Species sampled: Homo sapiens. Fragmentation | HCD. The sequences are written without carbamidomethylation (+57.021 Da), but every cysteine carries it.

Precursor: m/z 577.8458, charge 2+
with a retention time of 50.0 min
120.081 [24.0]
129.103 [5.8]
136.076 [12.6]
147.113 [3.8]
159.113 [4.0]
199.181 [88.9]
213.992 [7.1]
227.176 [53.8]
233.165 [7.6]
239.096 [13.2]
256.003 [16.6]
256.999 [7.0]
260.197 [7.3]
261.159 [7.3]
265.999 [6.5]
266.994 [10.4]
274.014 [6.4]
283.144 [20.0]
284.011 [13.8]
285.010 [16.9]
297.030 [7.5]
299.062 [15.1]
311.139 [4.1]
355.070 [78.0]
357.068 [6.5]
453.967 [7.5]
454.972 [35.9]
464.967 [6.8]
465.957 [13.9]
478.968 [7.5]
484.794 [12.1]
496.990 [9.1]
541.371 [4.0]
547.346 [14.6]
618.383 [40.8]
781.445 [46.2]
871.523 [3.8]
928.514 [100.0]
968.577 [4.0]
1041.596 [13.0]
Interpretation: ILFYASTVLK
Reliability: 99%
Mods: none; Theoretical neutral mass: 1153.6747 Da; Precursor mass error: +2.0 ppm; Explained intensity: 59%; Protein's organism: Homo sapiens; Precursor neutral mass: 1153.677 Da
Assignments: 120.081 -> immonium F, 129.103 -> y1-H2O, 136.076 -> immonium Y, 147.113 -> y1, 199.181 -> a2, 227.176 -> b2, 233.165 -> internal LF-CO, 260.197 -> y2, 261.159 -> internal LF, 283.144 -> internal FY-CO, 311.139 -> internal FY, 547.346 -> y5, 618.383 -> y6, 781.445 -> y7, 928.514 -> y8, 1041.596 -> y9